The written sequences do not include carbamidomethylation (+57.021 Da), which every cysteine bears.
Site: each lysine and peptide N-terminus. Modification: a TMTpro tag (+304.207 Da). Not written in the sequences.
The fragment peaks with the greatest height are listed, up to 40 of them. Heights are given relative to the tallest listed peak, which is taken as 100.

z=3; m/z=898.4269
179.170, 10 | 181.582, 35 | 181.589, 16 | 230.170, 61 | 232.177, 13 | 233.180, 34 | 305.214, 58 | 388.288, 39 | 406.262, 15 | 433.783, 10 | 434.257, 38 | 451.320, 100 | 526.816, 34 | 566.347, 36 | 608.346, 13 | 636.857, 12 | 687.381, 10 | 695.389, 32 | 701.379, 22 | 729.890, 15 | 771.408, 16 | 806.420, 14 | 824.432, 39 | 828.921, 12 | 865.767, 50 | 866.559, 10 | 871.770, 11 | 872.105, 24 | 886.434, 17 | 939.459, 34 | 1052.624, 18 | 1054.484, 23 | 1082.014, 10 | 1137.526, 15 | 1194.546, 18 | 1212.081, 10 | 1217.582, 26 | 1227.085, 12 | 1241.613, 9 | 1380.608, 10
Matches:
1) EKGEYGEGT[Phospho]DDEEDK 99%
Monoisotopic mass: 2692.2575 Da
Intensity explained: 67%
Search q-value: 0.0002
Measured neutral mass: 2692.259 Da
Residues whose order the peaks leave open: G3-E4
Assigned peaks:
y1	451.320
tag ion	305.214
precursor-H3PO4 3+	865.767
y4	824.432
b1	434.257
y2	566.347
y5	939.459
b4 2+	526.816
y3	695.389
y6	1054.484
b7 2+	701.379
y8-H3PO4	1194.546
b4	1052.624
b11-H3PO4 2+	886.434
b9-H3PO4 2+	771.408
y7-H3PO4	1137.526
a1	406.262
b8 2+	729.890
y4-H2O	806.420
b5 2+	608.346
b10-H3PO4 2+	828.921
b6 2+	636.857
b2 2+	433.783
y10-H3PO4	1380.608
b2	866.559

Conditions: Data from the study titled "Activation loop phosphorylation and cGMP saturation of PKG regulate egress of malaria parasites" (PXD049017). The material is from Plasmodium falciparum 3D7. Recorded for this sample: strain: 3D7; material: schizonts; treatment: compound 2 for 2 h then washout for 15 min; extract: phosphopeptides (SMOAC TiO2 and Fe-NTA), high pH reversed-phase fraction; tmt mix: PKG-GFP control, pkg T695A and pkg T695E lines (rapamycin treated), 3 biological x 2 technical replicates; fraction: 4. Enzyme used for proteolysis: trypsin. Acquisition: HCD on Orbitrap Eclipse.